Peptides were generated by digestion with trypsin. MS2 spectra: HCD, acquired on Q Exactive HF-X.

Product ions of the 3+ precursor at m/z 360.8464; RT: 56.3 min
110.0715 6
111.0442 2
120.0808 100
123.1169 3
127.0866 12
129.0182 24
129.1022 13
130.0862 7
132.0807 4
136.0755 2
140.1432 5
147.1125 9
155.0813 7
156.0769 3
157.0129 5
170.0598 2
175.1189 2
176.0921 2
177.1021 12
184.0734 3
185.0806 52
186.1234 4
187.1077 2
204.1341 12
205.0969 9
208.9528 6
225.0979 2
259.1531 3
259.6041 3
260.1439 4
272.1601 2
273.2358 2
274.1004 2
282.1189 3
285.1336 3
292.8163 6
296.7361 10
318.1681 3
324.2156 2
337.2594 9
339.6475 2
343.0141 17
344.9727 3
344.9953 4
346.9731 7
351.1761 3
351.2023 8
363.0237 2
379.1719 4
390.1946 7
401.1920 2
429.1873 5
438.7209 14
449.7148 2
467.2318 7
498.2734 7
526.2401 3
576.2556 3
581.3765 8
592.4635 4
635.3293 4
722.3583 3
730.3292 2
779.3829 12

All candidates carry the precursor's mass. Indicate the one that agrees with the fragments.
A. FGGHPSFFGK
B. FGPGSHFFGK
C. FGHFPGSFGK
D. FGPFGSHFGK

Answer B: FGPGSHFFGK.

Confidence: firm, 99%
Annotation: 110.0715 imm H, 120.0808 imm F, 127.0866 internal GP-CO, 129.1022 y1-H2O, 130.0862 y1-NH3, 147.1125 y1, 155.0813 internal GP, 177.1021 a2, 186.1234 y2-H2O, 187.1077 y2-NH3, 204.1341 y2, 205.0969 b2, 225.0979 internal SH, 282.1189 internal GSH, 285.1336 internal HF, 292.8163 y8+++, 318.1681 y5++, 351.2023 y3, 379.1719 internal PGSH, 390.1946 y7++, 429.1873 internal GSHF, 438.7209 y8++, 467.2318 y9++, 498.2734 y4, 526.2401 internal PGSHF, 635.3293 y5, 722.3583 y6, 730.3292 b7, 779.3829 y7